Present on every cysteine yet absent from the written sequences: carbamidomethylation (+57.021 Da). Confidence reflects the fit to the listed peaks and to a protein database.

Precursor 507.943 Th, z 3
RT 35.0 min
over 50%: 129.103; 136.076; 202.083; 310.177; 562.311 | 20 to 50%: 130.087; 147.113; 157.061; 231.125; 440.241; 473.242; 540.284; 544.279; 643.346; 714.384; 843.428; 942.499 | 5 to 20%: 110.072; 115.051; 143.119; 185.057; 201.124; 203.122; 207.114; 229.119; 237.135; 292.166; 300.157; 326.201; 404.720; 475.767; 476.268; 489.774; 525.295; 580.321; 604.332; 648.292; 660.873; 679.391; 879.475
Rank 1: SLNKHVEAVAYYK
Estimated probability: 99%
Formula: C70H108N18O20 | Calculated monoisotopic mass: 1520.7987 Da | Bonds covered: 11 of 12 | Protein's organism: Homo sapiens | Residues the ladder does not order: S1-L2
Ion assignments: 110.072 [immonium H], 129.103 [y1-H2O], 130.087 [y1-NH3], 136.076 [immonium Y], 147.113 [y1], 201.124 [b2], 229.119 [int VE], 237.135 [int HV], 292.166 [y2-H2O], 300.157 [int VEA], 310.177 [y2], 404.720 [b7^2], 440.241 [b8^2], 473.242 [y3], 489.774 [b9^2], 525.295 [b10^2], 540.284 [y9^2], 544.279 [y4], 562.311 [b5-H2O], 580.321 [b5], 604.332 [y10^2], 643.346 [y5], 679.391 [b6], 714.384 [y6], 843.428 [y7], 879.475 [b8], 942.499 [y8]

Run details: Biological source: Homo sapiens. Fragmentation by HCD.